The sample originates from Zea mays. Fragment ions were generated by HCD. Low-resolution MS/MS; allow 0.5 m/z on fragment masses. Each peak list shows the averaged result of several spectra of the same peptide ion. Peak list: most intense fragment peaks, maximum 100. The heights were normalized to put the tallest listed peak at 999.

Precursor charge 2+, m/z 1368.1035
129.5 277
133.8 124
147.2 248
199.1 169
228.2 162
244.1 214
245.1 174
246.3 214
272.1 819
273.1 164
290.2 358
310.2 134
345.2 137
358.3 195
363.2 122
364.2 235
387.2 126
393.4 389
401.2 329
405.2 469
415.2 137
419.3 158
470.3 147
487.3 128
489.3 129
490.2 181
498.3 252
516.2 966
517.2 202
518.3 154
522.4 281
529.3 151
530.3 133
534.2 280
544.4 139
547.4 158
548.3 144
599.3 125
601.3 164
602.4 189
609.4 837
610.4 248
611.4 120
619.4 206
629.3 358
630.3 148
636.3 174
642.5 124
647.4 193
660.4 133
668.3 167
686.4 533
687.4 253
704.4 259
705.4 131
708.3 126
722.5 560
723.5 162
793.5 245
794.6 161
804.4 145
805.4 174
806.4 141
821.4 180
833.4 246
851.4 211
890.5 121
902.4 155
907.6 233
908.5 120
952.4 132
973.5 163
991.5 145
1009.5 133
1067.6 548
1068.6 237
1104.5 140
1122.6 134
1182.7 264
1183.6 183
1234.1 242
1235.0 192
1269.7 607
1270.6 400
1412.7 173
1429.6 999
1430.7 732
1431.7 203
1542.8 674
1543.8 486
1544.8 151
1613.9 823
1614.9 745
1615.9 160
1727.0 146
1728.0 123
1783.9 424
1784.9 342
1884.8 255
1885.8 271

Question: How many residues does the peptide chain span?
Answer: 24 residues.

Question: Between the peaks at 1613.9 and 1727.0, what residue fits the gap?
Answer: A residue mass of 113.1, that of leucine or isoleucine (L/I), matches the observed gap of 113.1.

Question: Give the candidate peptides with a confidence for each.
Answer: EC[+57.0215]EDLGFTGLALC[+57.0215]SDC[+57.0215]NALSEFVK
Conf.: 99%

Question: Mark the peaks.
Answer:
mz,ion
147.2,y1
228.2,y2-H2O
246.3,y2
272.1,b2-H2O
290.2,b2
393.4,y3
401.2,b3-H2O
419.3,b3
516.2,b4-H2O
517.2,b4-H2O 13C
522.4,y4
534.2,b4
609.4,y5
610.4,y5 13C
619.4,a5
629.3,b5-H2O
630.3,b5-H2O 13C
647.4,b5
686.4,b6-H2O
687.4,b6-H2O 13C
704.4,b6
705.4,b6 13C
722.5,y6
723.5,y6 13C
793.5,y7
794.6,y7 13C
833.4,b7-H2O
851.4,b7
890.5,y8-NH3
907.6,y8
908.5,y8 13C
952.4,b8
991.5,b9-H2O
1009.5,b9
1067.6,y9
1068.6,y9 13C
1104.5,b10-H2O
1122.6,b10
1182.7,y10
1183.6,y10 13C
1269.7,y11
1270.6,y11 13C
1412.7,y12-NH3
1429.6,y12
1430.7,y12 13C
1542.8,y13
1543.8,y13 13C
1613.9,y14
1614.9,y14 13C
1727.0,y15
1728.0,y15 13C
1783.9,y16
1784.9,y16 13C

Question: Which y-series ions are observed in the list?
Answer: y1, y2, y3, y4, y5, y6, y7, y8, y9, y10, y11, y12, y13, y14, y15 and y16.

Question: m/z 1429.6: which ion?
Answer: mz=1429.6; ion=y12; description=the last 12 residues (CSDCNALSEFVK), charge 1+